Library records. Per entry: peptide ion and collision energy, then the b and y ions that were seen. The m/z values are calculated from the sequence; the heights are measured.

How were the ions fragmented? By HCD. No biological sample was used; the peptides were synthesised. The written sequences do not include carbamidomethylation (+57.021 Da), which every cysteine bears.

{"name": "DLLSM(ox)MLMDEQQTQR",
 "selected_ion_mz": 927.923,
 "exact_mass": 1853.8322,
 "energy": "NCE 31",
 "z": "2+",
 "peaks": [[175.119,21,"y1"],[229.118,51,"b2"],[303.178,13,"y2"],[342.202,19,"b3"],[404.225,27,"y3"],[429.234,11,"b4"],[532.284,21,"y4"],[576.270,5,"b5"],[660.342,26,"y5"],[707.310,13,"b6"],[757.326,2,"y12^2"],[789.385,42,"y6"],[820.394,9,"b7"],[904.412,73,"y7"],[951.435,2,"b8"],[1035.452,100,"y8"],[1148.536,62,"y9"],[1279.577,50,"y10"],[1426.612,8,"y11"],[1513.644,17,"y12"]]}

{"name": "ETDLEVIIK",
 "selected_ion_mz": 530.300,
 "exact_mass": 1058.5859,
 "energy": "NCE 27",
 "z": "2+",
 "peaks": [[147.113,33,"y1"],[231.098,10,"b2"],[260.197,32,"y2"],[346.124,3,"b3"],[357.742,5,"y6^2"],[373.281,31,"y3"],[415.255,4,"y7^2"],[459.209,1,"b4"],[465.779,4,"y8^2"],[472.349,51,"y4"],[588.251,1,"b5"],[601.392,100,"y5"],[687.320,1,"b6"],[714.476,29,"y6"],[800.404,1,"b7"],[829.503,48,"y7"],[930.551,5,"y8"]]}

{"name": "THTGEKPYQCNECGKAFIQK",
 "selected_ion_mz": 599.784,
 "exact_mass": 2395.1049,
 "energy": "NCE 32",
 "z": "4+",
 "peaks": [[147.113,43,"y1"],[239.114,100,"b2"],[275.171,12,"y2"],[340.162,15,"b3"],[388.255,6,"y3"],[476.258,14,"y8^2"],[526.226,7,"b5"],[581.604,16,"y14^3"],[606.361,16,"y5"],[621.270,10,"b16^3"],[624.303,10,"y15^3"],[654.321,8,"b6"],[677.816,16,"y11^2"],[686.324,16,"y17^3"],[720.007,74,"y18^3"],[723.309,9,"b12^2"],[741.845,11,"y12^2"],[791.477,7,"y7"],[831.835,10,"b14^2"],[871.903,40,"y14^2"],[1028.983,6,"y17^2"]]}

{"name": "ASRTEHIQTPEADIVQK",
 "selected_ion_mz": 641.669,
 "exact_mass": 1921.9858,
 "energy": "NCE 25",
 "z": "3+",
 "peaks": [[147.113,9,"y1"],[275.171,11,"y2"],[341.667,18,"b6^2"],[374.240,4,"y3"],[398.209,32,"b7^2"],[450.245,42,"y8^2"],[462.238,95,"b8^2"],[487.324,13,"y4"],[500.769,9,"y9^2"],[512.762,84,"b9^2"],[564.798,4,"y10^2"],[621.340,11,"y11^2"],[625.810,4,"b11^2"],[673.388,4,"y6"],[682.327,47,"b6"],[689.870,4,"y12^2"],[718.842,60,"b13^2"],[775.384,42,"b14^2"],[795.411,25,"b7"],[802.430,3,"y7"],[824.918,23,"b15^2"],[888.947,12,"b16^2"],[899.483,100,"y8"],[923.469,5,"b8"],[1000.531,45,"y9"],[1024.517,15,"b9"],[1128.589,15,"y10"]]}

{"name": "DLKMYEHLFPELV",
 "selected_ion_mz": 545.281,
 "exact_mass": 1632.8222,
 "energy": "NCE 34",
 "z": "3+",
 "peaks": [[118.086,100,"y1"],[229.118,22,"b2"],[231.170,32,"y2"],[357.213,3,"b3"],[457.266,3,"y4"],[459.213,33,"b7^2"],[488.254,7,"b4"],[515.755,38,"b8^2"],[589.289,45,"b9^2"],[604.334,1,"y5"],[637.816,8,"b10^2"],[639.315,1,"y10^2"],[651.317,3,"b5"],[702.337,41,"b11^2"],[758.879,3,"b12^2"],[780.360,6,"b6"],[917.419,10,"b7"],[1030.503,15,"b8"],[1177.571,26,"b9"],[1403.666,2,"b11"]]}

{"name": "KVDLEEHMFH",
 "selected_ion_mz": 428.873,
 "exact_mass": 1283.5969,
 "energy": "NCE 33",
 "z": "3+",
 "peaks": [[156.077,100,"y1"],[228.171,2,"b2"],[286.126,23,"y4^2"],[303.145,31,"y2"],[343.198,3,"b3"],[350.647,6,"y5^2"],[415.169,6,"y6^2"],[426.217,5,"b7^2"],[434.186,20,"y3"],[456.282,2,"b4"],[471.711,14,"y7^2"],[491.737,1,"b8^2"],[529.224,16,"y8^2"],[565.271,1,"b9^2"],[571.245,11,"y4"],[578.758,7,"y9^2"],[585.324,2,"b5"],[700.287,8,"y5"],[714.367,2,"b6"],[829.330,9,"y6"],[851.426,1,"b7"],[942.414,4,"y7"],[1057.441,4,"y8"]]}

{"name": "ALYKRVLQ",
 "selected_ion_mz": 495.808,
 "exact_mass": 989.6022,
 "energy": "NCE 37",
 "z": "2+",
 "peaks": [[147.076,26,"y1"],[185.128,14,"b2"],[260.160,4,"y2"],[322.216,3,"y5^2"],[348.192,1,"b3"],[359.229,1,"y3"],[366.232,1,"b6^2"],[403.748,23,"y6^2"],[422.774,1,"b7^2"],[460.290,11,"y7^2"],[515.330,20,"y4"],[643.425,54,"y5"],[731.456,4,"b6"],[806.488,100,"y6"],[844.540,5,"b7"],[919.572,6,"y7"]]}

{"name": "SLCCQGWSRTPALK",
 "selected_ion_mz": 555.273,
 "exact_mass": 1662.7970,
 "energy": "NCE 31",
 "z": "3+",
 "peaks": [[147.113,21,"y1"],[201.123,17,"b2"],[260.197,7,"y2"],[361.154,5,"b3"],[386.737,2,"y7^2"],[428.287,5,"y4"],[479.777,2,"y8^2"],[508.288,9,"y9^2"],[572.317,11,"y10^2"],[652.332,39,"y11^2"],[685.436,1,"y6"],[732.348,100,"y12^2"],[772.468,5,"y7"],[788.890,1,"y13^2"],[958.547,2,"y8"],[1015.568,6,"y9"],[1143.627,2,"y10"]]}

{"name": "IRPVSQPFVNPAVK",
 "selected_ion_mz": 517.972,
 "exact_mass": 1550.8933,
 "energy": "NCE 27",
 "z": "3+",
 "peaks": [[147.113,6,"y1"],[207.639,1,"y4^2"],[233.660,3,"b4^2"],[246.181,3,"y2"],[264.661,1,"y5^2"],[270.192,9,"b2"],[277.176,7,"b5^2"],[314.195,1,"y6^2"],[317.218,1,"y3"],[341.206,15,"b6^2"],[387.729,1,"y7^2"],[389.732,9,"b7^2"],[414.271,20,"y4"],[436.255,100,"y8^2"],[463.266,3,"b8^2"],[466.314,25,"b4"],[500.285,1,"y9^2"],[512.801,1,"b9^2"],[528.314,21,"y5"],[553.346,25,"b5"],[569.822,1,"b10^2"],[627.382,50,"y6"],[641.861,1,"y12^2"],[653.867,3,"b12^2"],[681.404,85,"b6"],[703.401,1,"b13^2"],[719.912,1,"y13^2"],[774.451,25,"y7"],[871.504,79,"y8"],[925.525,3,"b8"],[1024.594,1,"b9"]]}

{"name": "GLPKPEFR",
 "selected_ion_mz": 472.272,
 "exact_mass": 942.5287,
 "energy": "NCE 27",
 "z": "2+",
 "peaks": [[171.113,6,"b2"],[175.119,2,"y1"],[268.166,1,"b3"],[274.645,2,"y4^2"],[322.187,15,"y2"],[338.692,3,"y5^2"],[387.219,100,"y6^2"],[396.261,1,"b4"],[443.761,2,"y7^2"],[451.230,1,"y3"],[548.283,81,"y4"],[622.356,5,"b6"],[676.378,7,"y5"],[769.424,1,"b7"],[773.430,36,"y6"]]}

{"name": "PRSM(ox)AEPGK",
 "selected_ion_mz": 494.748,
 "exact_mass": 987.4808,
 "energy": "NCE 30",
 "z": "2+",
 "peaks": [[147.113,25,"y1"],[204.134,12,"y2"],[244.618,1,"b4^2"],[254.161,4,"b2"],[280.136,2,"b5^2"],[301.187,100,"y3"],[344.658,7,"b6^2"],[393.184,1,"b7^2"],[430.230,1,"y4"],[559.266,5,"b5"],[688.308,76,"b6"],[735.334,2,"y7"]]}

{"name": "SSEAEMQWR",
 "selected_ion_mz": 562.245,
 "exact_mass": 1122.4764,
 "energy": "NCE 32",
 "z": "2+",
 "peaks": [[175.071,25,"b2"],[175.119,35,"y1"],[304.114,6,"b3"],[361.198,34,"y2"],[489.257,48,"y3"],[620.297,69,"y4"],[749.340,72,"y5"],[820.377,100,"y6"],[949.420,51,"y7"]]}

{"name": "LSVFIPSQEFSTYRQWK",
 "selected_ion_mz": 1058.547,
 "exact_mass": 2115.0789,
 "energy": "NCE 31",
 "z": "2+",
 "peaks": [[201.123,9,"b2"],[300.192,31,"b3"],[447.260,53,"b4"],[560.344,3,"b5"],[730.352,4,"y11^2"],[778.878,70,"y12^2"],[835.420,15,"y13^2"],[881.463,3,"y6"],[908.954,5,"y14^2"],[968.495,11,"y7"],[1115.563,15,"y8"],[1244.606,13,"y9"],[1459.696,4,"y11"],[1556.749,100,"y12"]]}

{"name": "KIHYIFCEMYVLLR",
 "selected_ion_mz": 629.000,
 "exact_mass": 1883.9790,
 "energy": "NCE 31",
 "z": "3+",
 "peaks": [[175.119,35,"y1"],[288.203,19,"y2"],[379.245,11,"b3"],[401.287,48,"y3"],[401.734,8,"b6^2"],[481.749,15,"b7^2"],[500.355,77,"y4"],[542.309,13,"b4"],[546.271,42,"b8^2"],[611.791,13,"b9^2"],[655.393,18,"b5"],[663.419,100,"y5"],[672.346,14,"y10^2"],[693.323,8,"b10^2"],[794.459,53,"y6"],[802.461,22,"b6"],[923.502,34,"y7"],[962.492,10,"b7"],[1083.533,13,"y8"],[1091.534,29,"b8"],[1222.575,9,"b9"]]}